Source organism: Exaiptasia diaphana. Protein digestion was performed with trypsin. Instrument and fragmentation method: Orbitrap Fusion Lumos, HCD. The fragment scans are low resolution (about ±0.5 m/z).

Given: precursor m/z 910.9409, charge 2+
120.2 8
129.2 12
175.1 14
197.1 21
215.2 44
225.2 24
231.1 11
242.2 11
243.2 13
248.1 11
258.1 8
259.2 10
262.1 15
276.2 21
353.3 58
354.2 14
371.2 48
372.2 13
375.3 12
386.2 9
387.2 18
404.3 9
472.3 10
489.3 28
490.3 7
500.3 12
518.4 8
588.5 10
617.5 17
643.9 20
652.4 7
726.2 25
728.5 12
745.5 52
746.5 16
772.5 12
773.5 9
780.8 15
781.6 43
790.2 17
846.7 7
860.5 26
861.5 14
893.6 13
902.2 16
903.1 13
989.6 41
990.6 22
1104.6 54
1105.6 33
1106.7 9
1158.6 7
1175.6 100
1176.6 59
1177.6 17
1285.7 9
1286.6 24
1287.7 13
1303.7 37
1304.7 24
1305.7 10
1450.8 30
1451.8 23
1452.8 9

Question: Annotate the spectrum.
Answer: 175.1 is y1 +R, 262.1 is y2 +S, 375.3 is y3 +L, 489.3 is y4 +N, 617.5 is y5 +K, 745.5 is y6 +Q, 860.5 is y7 +D, 989.6 is y8 +E, 1104.6 is y9 +D, 1175.6 is y10 +A, 588.5 is y10++, 1303.7 is y11 +Q, 652.4 is y11++, 1450.8 is y12 +F, 726.2 is y12++, 790.2 is y13++ +Q, 846.7 is y14++ +I, 243.2 is b2 +EI, 371.2 is b3 +Q, 518.4 is b4 +F, 472.3 is y4-NH3, 728.5 is y6-NH3, 1158.6 is y10-NH3, 1285.7 is y11-H2O, 1286.6 is y11-NH3, 225.2 is b2-H2O, 353.3 is b3-H2O, 500.3 is b4-H2O, 215.2 is a2, 902.2 is precursor-H2O++, 120.2 is immonium F, 372.2 is b3 isotope, 746.5 is y6 isotope, 861.5 is y7 isotope, 990.6 is y8 isotope, 1105.6 is y9 isotope, 1176.6 is y10 isotope, 1287.7 is y11-NH3 isotope, 1304.7 is y11 isotope, 1451.8 is y12 isotope

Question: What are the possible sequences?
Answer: EIQFQADEDQKNLSR
Chance of being right: 99%

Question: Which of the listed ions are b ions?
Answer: b2, b3 and b4.

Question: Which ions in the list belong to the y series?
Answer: y1, y2, y3, y4, y5, y6, y7, y8, y9, y10, y11, y12, y13 and y14.